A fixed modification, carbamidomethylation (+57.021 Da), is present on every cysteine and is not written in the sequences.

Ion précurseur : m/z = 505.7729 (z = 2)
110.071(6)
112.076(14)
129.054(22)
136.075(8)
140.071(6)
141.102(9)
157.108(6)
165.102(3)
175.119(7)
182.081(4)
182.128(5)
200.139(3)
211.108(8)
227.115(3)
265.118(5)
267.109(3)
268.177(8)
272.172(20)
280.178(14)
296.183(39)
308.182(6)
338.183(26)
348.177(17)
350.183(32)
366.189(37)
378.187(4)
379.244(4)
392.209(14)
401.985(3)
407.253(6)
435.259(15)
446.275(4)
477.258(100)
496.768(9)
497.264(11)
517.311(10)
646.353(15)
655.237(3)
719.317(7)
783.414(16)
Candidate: QVHEALSAR
Reliability: 0.99
Runners-up: -
Precursor error: +0.7 ppm
Bond coverage: 5 of 8
Taxon: Mycobacterium tuberculosis
Measured neutral mass: 1009.531 Da
Fragment assignments: 110.071 [Imm-H] | 157.108 [y1-H2O] | 175.119 [y1] | 200.139 [a2] | 211.108 [b2-NH3] | 392.209 [y7(2+)] | 446.275 [y4] | 496.768 [p-H2O(2+)] | 497.264 [p-NH3(2+)] | 517.311 [y5] | 646.353 [y6] | 783.414 [y7]

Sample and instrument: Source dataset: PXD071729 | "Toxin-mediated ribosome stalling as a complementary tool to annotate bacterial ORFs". Taxon: Mycobacterium tuberculosis H37Rv. Digestion was done with trypsin. Recorded on Orbitrap Eclipse.